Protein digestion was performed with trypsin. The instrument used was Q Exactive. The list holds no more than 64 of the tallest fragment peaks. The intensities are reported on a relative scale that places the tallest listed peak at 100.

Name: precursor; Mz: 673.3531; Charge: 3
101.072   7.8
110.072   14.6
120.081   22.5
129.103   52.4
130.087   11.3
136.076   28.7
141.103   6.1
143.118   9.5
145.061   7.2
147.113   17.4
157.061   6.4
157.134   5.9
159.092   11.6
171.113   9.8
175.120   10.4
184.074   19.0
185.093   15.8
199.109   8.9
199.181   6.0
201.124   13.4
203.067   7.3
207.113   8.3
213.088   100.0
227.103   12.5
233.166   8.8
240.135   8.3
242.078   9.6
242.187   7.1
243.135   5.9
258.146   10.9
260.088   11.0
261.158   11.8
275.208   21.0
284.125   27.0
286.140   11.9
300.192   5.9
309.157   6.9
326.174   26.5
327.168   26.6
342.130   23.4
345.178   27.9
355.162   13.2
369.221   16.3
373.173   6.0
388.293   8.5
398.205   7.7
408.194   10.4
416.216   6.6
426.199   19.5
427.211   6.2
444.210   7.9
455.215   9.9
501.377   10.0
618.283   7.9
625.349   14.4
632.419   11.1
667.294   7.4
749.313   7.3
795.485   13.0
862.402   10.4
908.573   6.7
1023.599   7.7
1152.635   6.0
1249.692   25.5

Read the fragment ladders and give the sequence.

The neutral mass calculated from the precursor m/z 673.3531 and charge 3+ is 2017.037 Da.

Reading the y ions from the C-terminus, with water plus a proton (19.018) as the start:
y1 147.113: +128.095 = K
y2 275.208: +128.095 = K
y3 388.293: +113.085 = L/I
y4 501.377: +113.084 = L/I
y5 632.419: +131.042 = M
y6 795.485: +163.066 = Y
y7 908.573: +113.088 = L/I
y8 1023.599: +115.026 = D
y9 1152.635: +129.036 = E
y10 1249.692: +97.057 = P
MH+ exceeds the last y ion by 768.35, corresponding to an unassigned stretch

The b ions, taken from the N-terminus, build up from a proton (1.007):
b2 203.067: +202.060 = a mass that would fit A + M, or D + S
b3 260.088: +57.021 = G
b4 373.173: +113.085 = L/I
b5 444.210: +71.037 = A

From b 444.210, y 1249.692 and the neutral mass: 325.15 = an unassigned stretch

Combined: <202.060>GLA<325.15>PEDLYMLLKK. These steps give only the mass of each gap. Leu and Ile weigh the same, so both are written L.

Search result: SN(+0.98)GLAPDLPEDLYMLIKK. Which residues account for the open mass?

Gap 202.060 -> SN(+0.98) (202.059)
Gap 325.15 -> PDL (325.164)
The whole peptide comes to 2017.044 Da, against 2017.037 measured.

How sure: almost certain, 98%
Fragment matches: 129.103 is y1-H2O; 136.076 is imm Y; 345.178 is a4; 284.125 is int. APD; 326.174 is int. PDL; 1249.692 is y10; 342.130 is int. PED; 275.208 is y2; 426.199 is b5-H2O; 147.113 is y1; 625.349 is y10++; 355.162 is b4-H2O; 795.485 is y6; 286.140 is int. N(+0.98)GL; 130.087 is y1-NH3; 632.419 is y5; 260.088 is b3; 408.194 is int. LYM; 501.377 is y4; 455.215 is int. DLPE; 242.078 is b3-H2O; 388.293 is y3; 618.283 is int. PEDLY; 444.210 is b5; 1023.599 is y8; 667.294 is int. PDLPED; 203.067 is b2; 908.573 is y7; 416.216 is a5; 1152.635 is y9; 373.173 is b4